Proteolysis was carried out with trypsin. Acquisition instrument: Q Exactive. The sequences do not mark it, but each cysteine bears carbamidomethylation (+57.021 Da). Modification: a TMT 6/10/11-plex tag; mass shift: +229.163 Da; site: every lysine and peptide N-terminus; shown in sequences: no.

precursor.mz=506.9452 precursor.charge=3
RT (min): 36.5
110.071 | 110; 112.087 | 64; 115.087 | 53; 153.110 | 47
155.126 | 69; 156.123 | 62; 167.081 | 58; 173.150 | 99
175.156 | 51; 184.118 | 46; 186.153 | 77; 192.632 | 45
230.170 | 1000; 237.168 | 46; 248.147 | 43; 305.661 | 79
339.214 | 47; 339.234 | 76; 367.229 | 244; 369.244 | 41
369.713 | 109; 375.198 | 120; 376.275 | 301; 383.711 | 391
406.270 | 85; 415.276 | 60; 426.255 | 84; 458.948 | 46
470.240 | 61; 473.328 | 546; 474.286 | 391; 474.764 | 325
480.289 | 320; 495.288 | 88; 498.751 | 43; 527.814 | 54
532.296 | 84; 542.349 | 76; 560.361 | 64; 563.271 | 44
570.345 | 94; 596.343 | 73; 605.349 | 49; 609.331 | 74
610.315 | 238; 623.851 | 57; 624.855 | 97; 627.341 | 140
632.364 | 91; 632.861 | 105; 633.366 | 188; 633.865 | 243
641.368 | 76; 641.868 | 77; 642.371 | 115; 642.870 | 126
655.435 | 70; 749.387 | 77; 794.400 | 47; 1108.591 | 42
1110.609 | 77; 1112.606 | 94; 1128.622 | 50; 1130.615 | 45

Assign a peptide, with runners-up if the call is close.
* HQDRLS(ph)PK (prob. 99%)

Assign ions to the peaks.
[(230.170, "intact tag"), (473.328, "y2"), (383.711, "b4^2"), (474.286, "precursor-H3PO4^3"), (474.764, "b6-H3PO4^2"), (376.275, "y1"), (367.229, "b1"), (610.315, "b3"), (375.198, "b4-NH3^2"), (110.071, "immonium H"), (495.288, "b2"), (406.270, "y5-H3PO4^2"), (305.661, "b3^2"), (749.387, "b4-NH3"), (542.349, "y3-H3PO4"), (339.234, "a1"), (655.435, "y4-H3PO4"), (112.087, "immonium R-NH3"), (527.814, "y7-H3PO4^2"), (184.118, "b1^2"), (237.168, "y2^2"), (563.271, "b7-H2O^2"), (248.147, "b2^2")]

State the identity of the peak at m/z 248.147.
m/z: 248.147 | Ion: b2^2 | Description: the first 2 residues (HQ), charge 2+

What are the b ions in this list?
b1, b2, b3 and b4.

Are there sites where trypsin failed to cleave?
1 in total, after R4.